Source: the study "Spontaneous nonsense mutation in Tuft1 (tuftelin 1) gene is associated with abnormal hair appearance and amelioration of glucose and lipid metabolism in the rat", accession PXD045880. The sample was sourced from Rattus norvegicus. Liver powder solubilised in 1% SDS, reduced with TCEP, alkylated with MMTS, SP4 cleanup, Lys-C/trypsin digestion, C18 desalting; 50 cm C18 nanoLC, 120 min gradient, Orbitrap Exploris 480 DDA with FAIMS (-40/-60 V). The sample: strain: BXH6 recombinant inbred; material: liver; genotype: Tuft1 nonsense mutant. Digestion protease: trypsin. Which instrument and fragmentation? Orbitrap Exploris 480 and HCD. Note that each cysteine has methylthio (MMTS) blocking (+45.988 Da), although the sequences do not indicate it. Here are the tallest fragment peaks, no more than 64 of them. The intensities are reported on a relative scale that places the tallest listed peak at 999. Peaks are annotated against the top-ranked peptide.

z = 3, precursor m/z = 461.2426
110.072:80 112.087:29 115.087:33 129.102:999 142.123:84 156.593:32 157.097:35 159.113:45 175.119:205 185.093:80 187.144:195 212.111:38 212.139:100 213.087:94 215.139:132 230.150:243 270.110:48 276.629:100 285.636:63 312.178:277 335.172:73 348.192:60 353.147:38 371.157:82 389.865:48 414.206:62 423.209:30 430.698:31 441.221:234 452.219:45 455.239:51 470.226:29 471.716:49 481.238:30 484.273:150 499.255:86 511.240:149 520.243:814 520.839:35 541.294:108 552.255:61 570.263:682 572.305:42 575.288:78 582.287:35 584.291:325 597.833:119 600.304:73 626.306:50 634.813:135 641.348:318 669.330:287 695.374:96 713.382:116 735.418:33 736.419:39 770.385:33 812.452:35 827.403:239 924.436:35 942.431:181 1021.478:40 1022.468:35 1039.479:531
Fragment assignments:
- 175.12: y1 +R
- 312.18: y2 +H
- 156.59: y2++
- 441.22: y3 +E
- 570.26: y4 +E
- 285.64: y4++
- 669.33: y5 +V
- 335.17: y5++
- 770.39: y6 +T
- 827.40: y7 +G
- 414.21: y7++
- 942.43: y8 +D
- 471.72: y8++
- 1039.48: y9 +P
- 520.24: y9++
- 584.29: y10++ +K
- 389.87: y10+++
- 634.81: y11++ +T
- 215.14: b2 +IT
- 713.38: b7
- 812.45: b8 +V
- 423.21: y3-H2O
- 212.11: y3-H2O++
- 552.26: y4-H2O
- 276.63: y4-H2O++
- 1021.48: y9-H2O
- 511.24: y9-H2O++
- 575.29: y10-H2O++
- 626.31: y11-NH3++
- 695.37: b7-H2O
- 348.19: b7-H2O++
- 187.14: a2
- 455.24: parent-H2O+++
- 185.09: PD-CO internal
- 212.14: TK-H2O internal
- 213.09: PD internal
- 230.15: TK internal
- 270.11: PDG internal
- 371.16: PDGT internal
- 470.23: PDGTV internal
- 110.07: immonium H
- 112.09: immonium R-NH3
Sequence: ITKPDGTVEEHR
Confidence: secure
Other candidates: n/a
Formula: C58H96N18O21
Matched intensity: 72%
Protein match: HCLS1-associated protein X-1 (Hax1, Q7TSE9)
Residues: 215-226
Observed mass: 1380.706 Da